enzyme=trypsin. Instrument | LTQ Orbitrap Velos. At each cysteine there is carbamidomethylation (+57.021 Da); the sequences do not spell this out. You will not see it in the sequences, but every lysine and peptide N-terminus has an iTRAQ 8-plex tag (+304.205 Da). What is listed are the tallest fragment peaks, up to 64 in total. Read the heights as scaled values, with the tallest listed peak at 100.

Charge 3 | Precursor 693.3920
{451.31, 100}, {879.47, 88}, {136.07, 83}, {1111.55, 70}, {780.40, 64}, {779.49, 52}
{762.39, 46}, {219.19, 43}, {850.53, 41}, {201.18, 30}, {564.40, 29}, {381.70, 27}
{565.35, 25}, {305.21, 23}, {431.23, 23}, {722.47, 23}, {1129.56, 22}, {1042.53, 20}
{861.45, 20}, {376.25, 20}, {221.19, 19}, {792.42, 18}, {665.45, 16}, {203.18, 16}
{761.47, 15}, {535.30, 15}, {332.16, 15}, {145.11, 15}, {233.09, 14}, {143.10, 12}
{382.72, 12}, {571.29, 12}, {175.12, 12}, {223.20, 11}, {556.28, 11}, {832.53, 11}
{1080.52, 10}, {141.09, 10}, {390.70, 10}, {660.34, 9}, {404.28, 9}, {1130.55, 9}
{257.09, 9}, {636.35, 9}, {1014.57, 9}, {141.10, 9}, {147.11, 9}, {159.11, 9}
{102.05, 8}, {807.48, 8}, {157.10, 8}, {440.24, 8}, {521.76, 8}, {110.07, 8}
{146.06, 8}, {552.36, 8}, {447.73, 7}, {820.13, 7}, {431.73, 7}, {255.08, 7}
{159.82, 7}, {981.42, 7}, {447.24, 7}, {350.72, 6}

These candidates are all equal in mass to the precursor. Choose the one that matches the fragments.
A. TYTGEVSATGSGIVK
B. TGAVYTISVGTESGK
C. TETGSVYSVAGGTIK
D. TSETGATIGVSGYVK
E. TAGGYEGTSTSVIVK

Final answer: C, TETGSVYSVAGGTIK.

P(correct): 99%
Ions assigned:
102.05: imm E
136.07: imm Y
305.21: cleaved tag
451.31: y1
535.30: b2
564.40: y2
636.35: b3
665.45: y3
722.47: y4
762.39: b5-H2O
779.49: y5
780.40: b5
850.53: y6
861.45: b6-H2O
879.47: b6
1042.53: b7
1111.55: b8-H2O
1129.56: b8